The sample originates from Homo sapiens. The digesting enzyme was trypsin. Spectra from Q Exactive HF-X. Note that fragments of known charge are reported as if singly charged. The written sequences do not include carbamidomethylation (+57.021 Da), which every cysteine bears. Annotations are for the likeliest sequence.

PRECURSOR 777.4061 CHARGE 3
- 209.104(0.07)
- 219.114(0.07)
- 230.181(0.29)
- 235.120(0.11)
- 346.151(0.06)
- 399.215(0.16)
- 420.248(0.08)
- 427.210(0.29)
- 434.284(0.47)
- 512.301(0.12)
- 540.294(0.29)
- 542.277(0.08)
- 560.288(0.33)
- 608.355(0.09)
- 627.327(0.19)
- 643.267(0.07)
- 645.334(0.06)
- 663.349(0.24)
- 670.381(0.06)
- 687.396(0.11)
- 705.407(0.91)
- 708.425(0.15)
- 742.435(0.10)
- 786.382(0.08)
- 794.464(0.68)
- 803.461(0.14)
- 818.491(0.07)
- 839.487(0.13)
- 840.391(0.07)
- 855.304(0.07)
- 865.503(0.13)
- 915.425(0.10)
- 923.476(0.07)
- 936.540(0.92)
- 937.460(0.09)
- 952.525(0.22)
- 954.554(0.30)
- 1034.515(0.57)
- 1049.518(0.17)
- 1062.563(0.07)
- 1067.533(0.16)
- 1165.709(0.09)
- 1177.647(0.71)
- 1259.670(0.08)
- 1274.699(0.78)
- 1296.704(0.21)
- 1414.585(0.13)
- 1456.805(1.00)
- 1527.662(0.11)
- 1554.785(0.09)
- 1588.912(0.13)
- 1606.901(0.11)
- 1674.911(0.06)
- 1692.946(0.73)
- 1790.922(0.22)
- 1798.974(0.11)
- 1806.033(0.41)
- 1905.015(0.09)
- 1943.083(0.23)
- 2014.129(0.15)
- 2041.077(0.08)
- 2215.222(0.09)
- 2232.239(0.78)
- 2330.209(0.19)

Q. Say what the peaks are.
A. 209.104 (AH internal) | 219.114 (b2) | 230.181 (PK[Label:2H(4)] internal) | 399.215 (a4) | 420.248 (y9-98^2) | 427.210 (b4) | 434.284 (y4) | 512.301 (a5) | 540.294 (b5) | 627.327 (b6) | 742.435 (y8-98) | 803.461 (y17-98^2) | 839.487 (y9-98) | 923.476 (b9) | 936.540 (y10-98) | 937.460 (y9) | 1034.515 (y10) | 1049.518 (b11-18) | 1067.533 (b11) | 1165.709 (y12-98) | 1296.704 (b13) | 1692.946 (y18-98) | 1790.922 (y18) | 1798.974 (b19-98) | 1806.033 (y19-98) | 1943.083 (y20-98) | 2014.129 (y21-98) | 2041.077 (y20) | 2330.209 (prec)

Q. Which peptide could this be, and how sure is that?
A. FAAHISPAQGSPK[Label:2H(4)]PPPAAS[Phospho]PGVR[Label:13C(6)] [high]

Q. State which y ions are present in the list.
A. y4, y9, y10, y18 and y20.